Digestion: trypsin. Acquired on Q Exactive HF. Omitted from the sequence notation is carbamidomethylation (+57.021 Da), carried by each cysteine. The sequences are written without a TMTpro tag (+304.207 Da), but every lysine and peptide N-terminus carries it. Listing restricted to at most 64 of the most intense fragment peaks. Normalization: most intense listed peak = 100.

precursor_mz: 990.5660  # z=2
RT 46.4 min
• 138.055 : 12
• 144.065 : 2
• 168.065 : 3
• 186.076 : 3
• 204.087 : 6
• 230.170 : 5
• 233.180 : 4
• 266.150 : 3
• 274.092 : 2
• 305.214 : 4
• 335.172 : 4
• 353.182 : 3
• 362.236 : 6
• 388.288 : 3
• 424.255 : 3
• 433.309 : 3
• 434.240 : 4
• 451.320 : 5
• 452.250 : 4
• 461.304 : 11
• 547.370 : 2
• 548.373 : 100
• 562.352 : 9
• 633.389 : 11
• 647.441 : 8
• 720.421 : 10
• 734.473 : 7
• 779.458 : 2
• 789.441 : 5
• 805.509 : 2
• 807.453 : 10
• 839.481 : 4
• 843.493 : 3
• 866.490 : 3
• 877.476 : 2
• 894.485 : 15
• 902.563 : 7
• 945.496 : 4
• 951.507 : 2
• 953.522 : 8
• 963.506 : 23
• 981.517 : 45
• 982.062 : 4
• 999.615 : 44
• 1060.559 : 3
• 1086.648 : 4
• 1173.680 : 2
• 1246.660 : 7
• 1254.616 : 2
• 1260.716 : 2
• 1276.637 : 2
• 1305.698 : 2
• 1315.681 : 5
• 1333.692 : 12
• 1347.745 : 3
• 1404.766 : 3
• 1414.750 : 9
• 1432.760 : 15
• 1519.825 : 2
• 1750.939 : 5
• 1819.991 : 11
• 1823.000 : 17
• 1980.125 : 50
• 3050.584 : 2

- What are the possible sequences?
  {"GVTASSSSPPASVPK": "confident, 99%"}

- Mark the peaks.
  - 451.320: y1
- 548.373: y2
- 647.441: y3
- 734.473: y4
- 805.509: y5
- 902.563: y6
- 999.615: y7
- 1086.648: y8
- 1173.680: y9
- 1260.716: y10
- 1347.745: y11
- 1519.825: y13
- 362.236: b1
- 461.304: b2
- 562.352: b3
- 633.389: b4
- 720.421: b5
- 807.453: b6
- 894.485: b7
- 981.517: b8
- 1246.660: b11
- 1333.692: b12
- 1432.760: b13
- 789.441: b6-H2O
- 963.506: b8-H2O
- 1060.559: b9-H2O
- 1315.681: b12-H2O
- 1414.750: b13-H2O
- 433.309: a2
- 779.458: a6
- 866.490: a7
- 953.522: a8
- 1305.698: a12
- 1404.766: a13
- 982.062: precursor-NH3++
- 1980.125: precursor
- 266.150: int. PPA
- 353.182: int. SPPA
- 452.250: int. PPASV
- 305.214: cleaved tag

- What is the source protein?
  Neural cell adhesion molecule 1 (Ncam1, A0A8I6ACD2), residues 880 to 894.